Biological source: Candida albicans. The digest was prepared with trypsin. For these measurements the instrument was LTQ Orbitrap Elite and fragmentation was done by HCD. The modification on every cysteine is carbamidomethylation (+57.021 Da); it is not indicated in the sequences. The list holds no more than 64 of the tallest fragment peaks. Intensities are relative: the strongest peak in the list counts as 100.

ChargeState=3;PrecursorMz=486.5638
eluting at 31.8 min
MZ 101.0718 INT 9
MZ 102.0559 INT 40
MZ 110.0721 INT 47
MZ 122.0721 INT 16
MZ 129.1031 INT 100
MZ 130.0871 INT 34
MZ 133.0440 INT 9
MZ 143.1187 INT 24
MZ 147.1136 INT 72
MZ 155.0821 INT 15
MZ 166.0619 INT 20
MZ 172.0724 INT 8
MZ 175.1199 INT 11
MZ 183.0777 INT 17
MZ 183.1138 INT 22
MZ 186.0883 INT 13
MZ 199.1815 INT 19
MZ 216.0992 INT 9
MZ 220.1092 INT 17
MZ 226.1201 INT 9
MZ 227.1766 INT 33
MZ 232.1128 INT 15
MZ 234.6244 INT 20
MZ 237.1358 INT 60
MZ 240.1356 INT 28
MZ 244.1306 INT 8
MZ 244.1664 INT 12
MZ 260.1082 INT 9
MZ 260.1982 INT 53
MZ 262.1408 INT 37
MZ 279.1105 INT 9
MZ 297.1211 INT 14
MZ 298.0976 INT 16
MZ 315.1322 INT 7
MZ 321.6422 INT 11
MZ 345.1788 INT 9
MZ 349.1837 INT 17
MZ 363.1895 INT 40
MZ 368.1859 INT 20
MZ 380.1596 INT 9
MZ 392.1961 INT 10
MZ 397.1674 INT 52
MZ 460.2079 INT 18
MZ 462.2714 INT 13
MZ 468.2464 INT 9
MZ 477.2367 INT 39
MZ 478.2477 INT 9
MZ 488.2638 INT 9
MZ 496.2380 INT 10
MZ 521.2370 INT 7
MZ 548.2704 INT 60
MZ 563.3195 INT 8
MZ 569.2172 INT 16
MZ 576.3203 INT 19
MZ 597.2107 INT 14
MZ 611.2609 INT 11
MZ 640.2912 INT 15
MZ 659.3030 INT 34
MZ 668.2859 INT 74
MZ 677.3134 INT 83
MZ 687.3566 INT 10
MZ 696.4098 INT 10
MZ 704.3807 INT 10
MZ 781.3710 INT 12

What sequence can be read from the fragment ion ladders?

Given a precursor m/z of 486.5638 and a charge of 3+, the neutral mass equals 1456.670 Da.

The y ladder begins at 19.018 (water plus a proton) and is read from the C-terminus:
y1 147.1136: +128.0958 = K
y2 262.1408: +115.0272 = D
y3 363.1895: +101.0487 = T
y4 477.2367: +114.0472 = N
y5 548.2704: +71.0337 = A
y6 677.3134: +129.0430 = E
End of the y ladder to MH+: 780.36 = an open gap

b-ion series, N-terminus onward, starting at 1.007 (a proton):
b2 237.1358: +236.1285 = maybe H + V; order not shown
b3 397.1674: +160.0316 = C(+57.02)
b4 496.2380: +99.0706 = V
b5 611.2609: +115.0229 = D
b6 668.2859: +57.0250 = G
b7 781.3710: +113.0851 = L/I

Combined: <236.1285>CVDGLEANTDK. These steps give only the mass of each gap. L stands for leucine or isoleucine, which have the same mass.

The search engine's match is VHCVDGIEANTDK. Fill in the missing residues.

236.1285 = VH (calculated 236.127)
Its calculated mass is 1456.662 Da, and the precursor gives 1456.670.

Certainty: confident, 99%
Peak identities:
| m/z | ion |
|---|---|
| 147.1136 | y1 |
| 262.1408 | y2 |
| 363.1895 | y3 |
| 477.2367 | y4 |
| 548.2704 | y5 |
| 677.3134 | y6 |
| 237.1358 | b2 |
| 397.1674 | b3 |
| 496.2380 | b4 |
| 611.2609 | b5 |
| 668.2859 | b6 |
| 781.3710 | b7 |
| 129.1031 | y1-H2O |
| 130.0871 | y1-NH3 |
| 244.1306 | y2-H2O |
| 345.1788 | y3-H2O |
| 460.2079 | y4-NH3 |
| 659.3030 | y6-H2O |
| 640.2912 | a6 |
| 186.0883 | AN internal |
| 216.0992 | NT internal |
| 232.1128 | CV-CO internal |
| 260.1082 | CV internal |
| 297.1211 | EAN-H2O internal |
| 298.0976 | HC internal |
| 315.1322 | EAN internal |
| 102.0559 | Imm-E |
| 110.0721 | Imm-H |
| 133.0440 | Imm-C(cam) |